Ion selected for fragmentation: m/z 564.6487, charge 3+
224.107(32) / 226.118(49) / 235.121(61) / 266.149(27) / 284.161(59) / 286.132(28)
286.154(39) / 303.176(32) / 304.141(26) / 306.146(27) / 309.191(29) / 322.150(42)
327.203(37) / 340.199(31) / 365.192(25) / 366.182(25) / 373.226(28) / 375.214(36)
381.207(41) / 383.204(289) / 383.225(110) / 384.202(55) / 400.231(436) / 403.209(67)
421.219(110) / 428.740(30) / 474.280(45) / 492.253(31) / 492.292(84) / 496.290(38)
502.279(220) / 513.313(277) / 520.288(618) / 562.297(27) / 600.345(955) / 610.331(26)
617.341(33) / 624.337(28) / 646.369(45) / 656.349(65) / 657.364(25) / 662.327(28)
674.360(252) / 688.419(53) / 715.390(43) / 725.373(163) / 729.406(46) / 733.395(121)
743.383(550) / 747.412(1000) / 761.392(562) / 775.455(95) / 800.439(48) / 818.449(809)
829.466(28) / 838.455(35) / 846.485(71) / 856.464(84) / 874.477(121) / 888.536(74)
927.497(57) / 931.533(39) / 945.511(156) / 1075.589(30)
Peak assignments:
303.176 → y2 +QR
400.231 → y3 +P
513.313 → y4 +L
600.345 → y5 +S
747.412 → y6 +F
818.449 → y7 +A
931.533 → y8 +I
1075.589 → y10 +GS
729.406 → y14++
235.121 → b2 +HP
322.150 → b3 +S
421.219 → b4 +V
520.288 → b5 +V
617.341 → b6 +P
674.360 → b7 +G
761.392 → b8 +S
874.477 → b9 +I
945.511 → b10 +A
286.154 → y2-NH3
383.204 → y3-NH3
496.290 → y4-NH3
800.439 → y7-H2O
304.141 → b3-H2O
403.209 → b4-H2O
502.279 → b5-H2O
656.349 → b7-H2O
743.383 → b8-H2O
856.464 → b9-H2O
428.740 → b9-H2O++
927.497 → b10-H2O
492.292 → a5
646.369 → a7
733.395 → a8
846.485 → a9
226.118 → internal PQ
266.149 → internal PSV-H2O
284.161 → internal PSV
306.146 → internal AFS
383.225 → internal PSVV
Ranking:
#1 HPSVVPGSIAFSLPQR | 99%
Modified residues: none | Molecular formula: C77H122N22O21 | Calculated monoisotopic mass: 1690.9155 Da | Mass error: +5.2 ppm | Bond coverage: 13 of 15 | Source protein: Vesicle-fusing ATPase (NSF, P46459) | Position in protein: 52-67 | Species: Homo sapiens | Observed mass: 1690.924 Da | Peptide ends: one end was not made by the enzyme

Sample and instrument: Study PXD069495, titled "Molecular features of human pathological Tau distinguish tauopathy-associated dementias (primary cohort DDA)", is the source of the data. This one is from Homo sapiens. Sample details: material: cerebral cortex; clinical group: chronic traumatic encephalopathy; extract: sarkosyl-insoluble fraction. The proteins were cleaved with trypsin. Spectra from timsTOF Pro.